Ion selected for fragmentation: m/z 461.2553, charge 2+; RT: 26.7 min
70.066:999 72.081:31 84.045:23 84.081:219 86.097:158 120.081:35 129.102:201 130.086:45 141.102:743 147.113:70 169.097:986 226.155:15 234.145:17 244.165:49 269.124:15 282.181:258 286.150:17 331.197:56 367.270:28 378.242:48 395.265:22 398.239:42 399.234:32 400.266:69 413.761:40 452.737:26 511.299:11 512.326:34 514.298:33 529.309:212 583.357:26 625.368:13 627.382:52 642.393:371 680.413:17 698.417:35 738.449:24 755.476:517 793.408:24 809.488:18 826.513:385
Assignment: KSLDFPSK [confident, 99%]
Molecular formula: C42H68N10O13 | Calculated mass: 920.4967 Da | Precursor mass error: -0.7 ppm | Share of listed intensity explained: 31% | Source protein: Ankyrin repeat domain-containing protein 11 (Ankrd11, E9Q4F7) | Position in protein: 1622-1629 | Observed mass: 920.496 Da | Order taken from the database: S2-F5
Identified fragments: 70.07 -> imm. P | 84.08 -> imm. K-NH3 | 86.10 -> imm. L/I | 120.08 -> imm. F | 129.10 -> y1-H2O | 130.09 -> y1-NH3 | 147.11 -> y1 | 234.15 -> y2 | 331.20 -> y3 | 452.74 -> p-NH3++ | 793.41 -> y7

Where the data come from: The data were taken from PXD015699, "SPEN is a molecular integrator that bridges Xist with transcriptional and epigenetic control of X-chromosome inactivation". The sample comes from Mus musculus. Conditions of this sample: material: nuclear extract; extract: GFP-trap immunoprecipitate. Enzymatic digestion was performed using trypsin. Recorded with HCD fragmentation (instrument: Q Exactive HF-X).